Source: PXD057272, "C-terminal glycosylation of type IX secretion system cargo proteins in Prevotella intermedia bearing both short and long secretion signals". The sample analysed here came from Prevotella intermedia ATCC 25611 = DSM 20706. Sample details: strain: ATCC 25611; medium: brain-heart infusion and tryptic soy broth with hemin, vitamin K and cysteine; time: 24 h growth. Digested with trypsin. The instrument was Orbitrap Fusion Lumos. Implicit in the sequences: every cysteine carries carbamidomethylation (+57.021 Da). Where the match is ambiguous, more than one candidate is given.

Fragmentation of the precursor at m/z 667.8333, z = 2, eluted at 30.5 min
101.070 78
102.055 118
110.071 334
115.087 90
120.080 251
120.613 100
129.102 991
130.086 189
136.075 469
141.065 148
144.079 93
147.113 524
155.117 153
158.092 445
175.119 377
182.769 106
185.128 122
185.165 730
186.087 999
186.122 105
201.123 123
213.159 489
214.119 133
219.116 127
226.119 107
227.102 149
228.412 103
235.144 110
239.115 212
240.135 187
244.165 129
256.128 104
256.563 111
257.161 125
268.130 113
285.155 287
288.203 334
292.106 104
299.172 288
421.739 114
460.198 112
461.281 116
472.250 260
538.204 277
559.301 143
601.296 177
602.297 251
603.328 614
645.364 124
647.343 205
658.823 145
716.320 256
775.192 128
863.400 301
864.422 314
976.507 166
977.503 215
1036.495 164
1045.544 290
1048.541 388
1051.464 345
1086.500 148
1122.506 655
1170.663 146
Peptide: VIASTFDEPAER (0.99)
Chemical formula: C58H91N15O21; Mass error: +0.5 ppm; Backbone bonds with an ion: 6 of 11; Protein: Transcription termination factor Rho (rho, A0A2D3LNI0); Location: 488-499; Residues the ladder does not order: V1-I2, S4-F6, P9-E11
Assignments:
101.070 78 unassigned
102.055 118 imm E
110.071 334 unassigned
115.087 90 unassigned
120.080 251 imm F
120.613 100 unassigned
129.102 991 unassigned
130.086 189 unassigned
136.075 469 unassigned
141.065 148 unassigned
144.079 93 unassigned
147.113 524 unassigned
155.117 153 unassigned
158.092 445 y1-NH3
175.119 377 y1
182.769 106 unassigned
185.128 122 unassigned
185.165 730 a2
186.087 999 unassigned
186.122 105 unassigned
201.123 123 unassigned
213.159 489 b2
214.119 133 unassigned
219.116 127 unassigned
226.119 107 unassigned
227.102 149 unassigned
228.412 103 unassigned
235.144 110 unassigned
239.115 212 unassigned
240.135 187 unassigned
244.165 129 unassigned
256.128 104 unassigned
256.563 111 unassigned
257.161 125 unassigned
268.130 113 unassigned
285.155 287 unassigned
288.203 334 unassigned
292.106 104 unassigned
299.172 288 unassigned
421.739 114 unassigned
460.198 112 unassigned
461.281 116 unassigned
472.250 260 y4
538.204 277 unassigned
559.301 143 unassigned
601.296 177 y5
602.297 251 unassigned
603.328 614 unassigned
645.364 124 unassigned
647.343 205 unassigned
658.823 145 parent-H2O++
716.320 256 y6
775.192 128 unassigned
863.400 301 unassigned
864.422 314 unassigned
976.507 166 unassigned
977.503 215 unassigned
1036.495 164 unassigned
1045.544 290 unassigned
1048.541 388 unassigned
1051.464 345 y9
1086.500 148 unassigned
1122.506 655 y10
1170.663 146 unassigned